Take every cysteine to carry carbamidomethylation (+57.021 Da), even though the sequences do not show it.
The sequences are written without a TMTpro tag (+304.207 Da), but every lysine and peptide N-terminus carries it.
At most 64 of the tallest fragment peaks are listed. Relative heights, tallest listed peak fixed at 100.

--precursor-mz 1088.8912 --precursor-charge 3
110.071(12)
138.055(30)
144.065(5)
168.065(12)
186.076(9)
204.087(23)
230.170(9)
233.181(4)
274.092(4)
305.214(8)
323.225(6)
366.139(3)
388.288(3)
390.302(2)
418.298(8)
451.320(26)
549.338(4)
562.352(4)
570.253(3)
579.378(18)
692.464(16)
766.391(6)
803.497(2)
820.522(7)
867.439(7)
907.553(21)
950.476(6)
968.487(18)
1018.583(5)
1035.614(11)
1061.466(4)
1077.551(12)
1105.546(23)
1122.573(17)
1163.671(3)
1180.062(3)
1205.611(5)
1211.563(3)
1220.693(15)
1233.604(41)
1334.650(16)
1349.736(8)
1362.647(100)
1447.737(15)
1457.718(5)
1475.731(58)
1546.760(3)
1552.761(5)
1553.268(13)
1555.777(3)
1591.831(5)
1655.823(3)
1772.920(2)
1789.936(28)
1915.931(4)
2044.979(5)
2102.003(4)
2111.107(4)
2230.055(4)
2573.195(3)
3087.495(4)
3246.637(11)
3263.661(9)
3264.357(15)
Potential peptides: {"LMGCTTHQELPTGGQEGQQSQLQK": "firm"}
Elemental formula: C124[13C]14H228N36[15N]4O46S2
Monoisotopic mass: 3263.6524 Da
Precursor mass error: -0.2 ppm
Matched intensity: 73%
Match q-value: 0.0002
Precursor neutral mass: 3263.652 Da
Order not fixed by the main ion series: G3-C4, P11-T12, G13-Q15
Marked peaks:
110.071(12) "imm. H"
138.055(30) "?"
144.065(5) "?"
168.065(12) "?"
186.076(9) "?"
204.087(23) "?"
230.170(9) "?"
233.181(4) "?"
274.092(4) "?"
305.214(8) "whole tag"
323.225(6) "?"
366.139(3) "?"
388.288(3) "?"
390.302(2) "a1"
418.298(8) "b1"
451.320(26) "y1"
549.338(4) "b2"
562.352(4) "y2-NH3"
570.253(3) "int(PTGGQE)"
579.378(18) "y2"
692.464(16) "y3"
766.391(6) "b4"
803.497(2) "y4-NH3"
820.522(7) "y4"
867.439(7) "b5"
907.553(21) "y5"
950.476(6) "b6-H2O"
968.487(18) "b6"
1018.583(5) "y6-NH3"
1035.614(11) "y6"
1061.466(4) "?"
1077.551(12) "a7"
1105.546(23) "b7"
1122.573(17) "?"
1163.671(3) "y7"
1180.062(3) "?"
1205.611(5) "a8"
1211.563(3) "?"
1220.693(15) "y8"
1233.604(41) "b8"
1334.650(16) "b22-H2O++"
1349.736(8) "y9"
1362.647(100) "b9"
1447.737(15) "a10"
1457.718(5) "b10-H2O"
1475.731(58) "b10"
1546.760(3) "?"
1552.761(5) "?"
1553.268(13) "?"
1555.777(3) "?"
1591.831(5) "y12"
1655.823(3) "b12-H2O"
1772.920(2) "y14-NH3"
1789.936(28) "y14"
1915.931(4) "b15"
2044.979(5) "b16"
2102.003(4) "b17"
2111.107(4) "?"
2230.055(4) "b18"
2573.195(3) "b21"
3087.495(4) "?"
3246.637(11) "?"
3263.661(9) "?"
3264.357(15) "?"

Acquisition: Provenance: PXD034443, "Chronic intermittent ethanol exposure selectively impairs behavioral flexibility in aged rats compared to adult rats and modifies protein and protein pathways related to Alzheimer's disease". The material is from Rattus norvegicus. Sample details: material: hippocampus; time: young adult (8 weeks old at start); tmt mix: ethanol gavage and water gavage rats; fraction: 3. Digestion of the proteins employed trypsin. Instrument | Q Exactive HF.